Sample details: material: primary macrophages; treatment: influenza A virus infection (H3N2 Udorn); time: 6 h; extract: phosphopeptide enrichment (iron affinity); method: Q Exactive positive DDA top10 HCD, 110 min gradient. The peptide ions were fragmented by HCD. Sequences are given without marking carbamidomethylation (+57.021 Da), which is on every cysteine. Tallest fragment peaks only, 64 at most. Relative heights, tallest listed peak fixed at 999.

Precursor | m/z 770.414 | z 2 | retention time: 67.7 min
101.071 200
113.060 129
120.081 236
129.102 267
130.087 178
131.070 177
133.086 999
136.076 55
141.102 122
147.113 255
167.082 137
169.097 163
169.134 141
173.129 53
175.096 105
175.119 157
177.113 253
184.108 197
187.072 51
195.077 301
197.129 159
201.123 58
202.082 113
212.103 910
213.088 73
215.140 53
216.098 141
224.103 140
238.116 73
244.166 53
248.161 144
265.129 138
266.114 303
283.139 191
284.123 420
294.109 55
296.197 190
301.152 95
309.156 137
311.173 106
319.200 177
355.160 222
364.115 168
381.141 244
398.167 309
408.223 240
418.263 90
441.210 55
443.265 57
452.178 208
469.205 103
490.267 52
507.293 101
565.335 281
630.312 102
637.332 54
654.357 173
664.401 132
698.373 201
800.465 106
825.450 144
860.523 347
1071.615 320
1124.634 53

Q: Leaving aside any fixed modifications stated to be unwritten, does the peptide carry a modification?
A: No, none to report.

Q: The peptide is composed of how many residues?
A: Peptide length = 15 residues.

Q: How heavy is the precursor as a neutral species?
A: The calculation (m/z − 1.00728) × 2 returns 1538.813 Da.

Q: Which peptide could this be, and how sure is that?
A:
* NPADAPNPVVFVATK [almost certain, 99%]

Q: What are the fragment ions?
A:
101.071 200 n/a
113.060 129 n/a
120.081 236 imm. F
129.102 267 y1-H2O
130.087 178 y1-NH3
131.070 177 n/a
133.086 999 n/a
136.076 55 n/a
141.102 122 internal PA-CO
147.113 255 y1
167.082 137 n/a
169.097 163 internal PA
169.134 141 internal PV-CO
173.129 53 n/a
175.096 105 n/a
175.119 157 n/a
177.113 253 n/a
184.108 197 a2
187.072 51 internal AD
195.077 301 b2-NH3
197.129 159 internal PV
201.123 58 n/a
202.082 113 n/a
212.103 910 b2
213.088 73 n/a
215.140 53 n/a
216.098 141 n/a
224.103 140 n/a
238.116 73 n/a
244.166 53 n/a
248.161 144 y2
265.129 138 b3-H2O
266.114 303 b3-NH3
283.139 191 b3
284.123 420 internal PAD
294.109 55 n/a
296.197 190 internal PVV
301.152 95 n/a
309.156 137 internal PNP
311.173 106 internal NPV
319.200 177 y3
355.160 222 internal PADA
364.115 168 n/a
381.141 244 b4-NH3
398.167 309 b4
408.223 240 internal PNPV
418.263 90 y4
441.210 55 a5
443.265 57 internal PVVF
452.178 208 b5-NH3
469.205 103 b5
490.267 52 n/a
507.293 101 internal PNPVV
565.335 281 y5
630.312 102 n/a
637.332 54 n/a
654.357 173 internal PNPVVF
664.401 132 y6
698.373 201 n/a
800.465 106 n/a
825.450 144 n/a
860.523 347 y8
1071.615 320 y10
1124.634 53 y11-H2O